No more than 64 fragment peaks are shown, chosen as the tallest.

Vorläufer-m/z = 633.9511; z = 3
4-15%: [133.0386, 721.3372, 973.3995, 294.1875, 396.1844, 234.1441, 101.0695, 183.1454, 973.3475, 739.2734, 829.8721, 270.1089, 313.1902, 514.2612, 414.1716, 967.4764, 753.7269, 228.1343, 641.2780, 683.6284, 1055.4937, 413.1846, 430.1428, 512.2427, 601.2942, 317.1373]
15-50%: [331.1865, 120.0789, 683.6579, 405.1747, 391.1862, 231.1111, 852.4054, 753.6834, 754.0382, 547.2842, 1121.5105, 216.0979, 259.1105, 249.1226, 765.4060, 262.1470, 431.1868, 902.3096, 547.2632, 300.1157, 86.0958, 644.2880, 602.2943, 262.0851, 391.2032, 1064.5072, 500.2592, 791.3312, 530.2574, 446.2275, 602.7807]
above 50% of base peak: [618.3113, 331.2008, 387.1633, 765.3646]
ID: EFQITC[+57.0215]GPDSFATDPSK 99%
Molecular formula: C82H122N20O30S | Calculated mass: 1898.8356 Da | Share of listed intensity explained: 48% | Bonds covered: 11 of 16 | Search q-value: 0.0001 | Protein match: Presequence protease, mitochondrial (PITRM1, Q5JRX3) | Organism: Homo sapiens | Precursor neutral mass: 1898.831 Da | Order taken from the database: E1-Q3, I4-T5, P8-D9, S16-K17
Peaks accounted for: y6 = 618.3113; y3 = 331.2008; b3-H2O = 387.1633; y7 = 765.3646; immonium F = 120.0789; b3 = 405.1747; y8 = 852.4054; y11 = 1121.5105; b2-H2O = 259.1105; a2 = 249.1226; y5 = 547.2632; immonium L/I = 86.0958; internal-TC[+57.0215] = 262.0851; y10 = 1064.5072; b4-H2O = 500.2592; y4 = 446.2275; y2 = 234.1441; immonium Q = 101.0695; internal-GPD = 270.1089; y3-H2O = 313.1902; y12²⁺ = 641.2780; b5-H2O = 601.2942

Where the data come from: Species: Homo sapiens. The peptides result from digestion with trypsin. The experiment used TripleTOF 5600 as its mass spectrometer.